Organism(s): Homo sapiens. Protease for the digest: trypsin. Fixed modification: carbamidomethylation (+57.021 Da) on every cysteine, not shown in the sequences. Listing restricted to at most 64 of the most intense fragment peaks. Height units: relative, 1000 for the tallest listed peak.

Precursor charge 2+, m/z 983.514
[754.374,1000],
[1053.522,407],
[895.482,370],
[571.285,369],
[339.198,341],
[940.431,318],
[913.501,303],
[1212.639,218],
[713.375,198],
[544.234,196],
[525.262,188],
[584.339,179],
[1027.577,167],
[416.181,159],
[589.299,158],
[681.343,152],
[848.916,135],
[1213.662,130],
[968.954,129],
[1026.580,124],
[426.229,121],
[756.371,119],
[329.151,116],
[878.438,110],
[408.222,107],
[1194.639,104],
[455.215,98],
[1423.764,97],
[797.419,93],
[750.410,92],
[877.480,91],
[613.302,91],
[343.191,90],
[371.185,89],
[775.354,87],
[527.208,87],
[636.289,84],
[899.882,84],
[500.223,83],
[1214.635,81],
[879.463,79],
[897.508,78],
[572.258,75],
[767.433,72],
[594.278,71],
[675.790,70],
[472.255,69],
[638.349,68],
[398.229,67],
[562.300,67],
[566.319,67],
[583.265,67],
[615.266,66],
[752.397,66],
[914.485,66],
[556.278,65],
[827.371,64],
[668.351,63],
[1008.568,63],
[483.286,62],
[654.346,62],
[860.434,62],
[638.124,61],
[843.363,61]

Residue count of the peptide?
Number of residues: 17.

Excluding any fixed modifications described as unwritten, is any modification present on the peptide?
No modifications to list.

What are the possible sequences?
TIQQLETVLGEPLQSYF (prob. 0.90)

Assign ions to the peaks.
329.151 y2, 416.181 y3, 544.234 y4, 754.374 y6, 940.431 y8, 1053.522 y9, 343.191 b3, 584.339 b5, 713.375 b6, 913.501 b8, 1026.580 b9, 1212.639 b11, 527.208 y4-NH3, 566.319 b5-H2O, 797.419 b7-NH3, 895.482 b8-H2O, 1008.568 b9-H2O, 1194.639 b11-H2O, 589.299 internal PLQSY

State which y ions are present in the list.
y2, y3, y4, y6, y8 and y9.

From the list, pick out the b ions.
b3, b5, b6, b8, b9 and b11.

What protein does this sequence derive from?
HEAT repeat-containing protein 1 (HEATR1, Q9H583), residues 2128 to 2144.

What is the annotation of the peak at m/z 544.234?
Peak m/z 544.234 -> y4: the last 4 residues (QSYF), charge 1+.